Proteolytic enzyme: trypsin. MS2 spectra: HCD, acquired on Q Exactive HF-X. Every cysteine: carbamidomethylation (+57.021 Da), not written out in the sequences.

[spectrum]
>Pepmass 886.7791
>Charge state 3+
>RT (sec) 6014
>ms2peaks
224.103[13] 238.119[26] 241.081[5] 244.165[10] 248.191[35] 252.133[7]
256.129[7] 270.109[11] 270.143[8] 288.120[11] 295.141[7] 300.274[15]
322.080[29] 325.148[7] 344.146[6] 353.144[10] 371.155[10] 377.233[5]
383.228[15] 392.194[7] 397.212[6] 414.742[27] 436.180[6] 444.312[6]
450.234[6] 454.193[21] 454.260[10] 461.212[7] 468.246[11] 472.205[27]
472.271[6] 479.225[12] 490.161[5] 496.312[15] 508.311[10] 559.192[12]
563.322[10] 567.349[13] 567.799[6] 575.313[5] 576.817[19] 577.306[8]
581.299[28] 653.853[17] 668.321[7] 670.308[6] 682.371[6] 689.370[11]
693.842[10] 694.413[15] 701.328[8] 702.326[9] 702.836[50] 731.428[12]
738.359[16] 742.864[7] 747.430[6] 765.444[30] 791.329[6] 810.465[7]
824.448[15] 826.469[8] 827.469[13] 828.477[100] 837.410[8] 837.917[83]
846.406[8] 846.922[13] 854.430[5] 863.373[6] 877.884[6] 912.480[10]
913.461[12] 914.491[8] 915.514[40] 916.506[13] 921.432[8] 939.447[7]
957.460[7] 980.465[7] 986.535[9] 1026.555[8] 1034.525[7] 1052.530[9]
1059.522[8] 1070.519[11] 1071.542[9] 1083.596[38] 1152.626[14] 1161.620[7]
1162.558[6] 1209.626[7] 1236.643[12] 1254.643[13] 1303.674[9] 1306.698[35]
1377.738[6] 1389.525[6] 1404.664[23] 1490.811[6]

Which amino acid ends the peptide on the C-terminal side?
K (lysine).

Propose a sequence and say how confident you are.
ADTTTPTPTAILAPGS(ph)PASPPGSLEPK(+4) (secure, 99%)

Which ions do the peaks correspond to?
PAS-H2O internal = 238.119 | y2 = 248.191 | PPG internal = 252.133 | PAS internal = 256.129 | b3-H2O = 270.109 | PTA internal = 270.143 | b3 = 288.120 | PGS(ph) internal = 322.080 | b4-H2O = 371.155 | y3 = 377.233 | PTAI internal = 383.228 | TPTP internal = 397.212 | y8^2+ = 414.742 | PASPP internal = 450.234 | PTPTA internal = 468.246 | b5-H2O = 472.205 | PTAIL internal = 496.312 | PTAILA internal = 567.349 | y12-H3PO4^2+ = 576.817 | y14-H3PO4^2+ = 653.853 | b7-H2O = 670.308 | y15-H3PO4^2+ = 689.370 | y14-H2O^2+ = 693.842 | y14^2+ = 702.836 | y7 = 731.428 | y15^2+ = 738.359 | y8-H2O = 810.465 | y8 = 828.477 | y9 = 915.514 | b10-H2O = 939.447 | b10 = 957.460 | y10 = 986.535 | b11-H2O = 1052.530 | b11 = 1070.519 | y11 = 1083.596 | y12-H3PO4 = 1152.626 | y13-H3PO4 = 1209.626 | y25^2+ = 1236.643 | b13 = 1254.643 | y14-H3PO4 = 1306.698 | y15-H3PO4 = 1377.738 | y14 = 1404.664 | y16-H3PO4 = 1490.811

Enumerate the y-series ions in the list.
y2, y3, y7, y8, y9, y10, y11, y14, y15 and y25.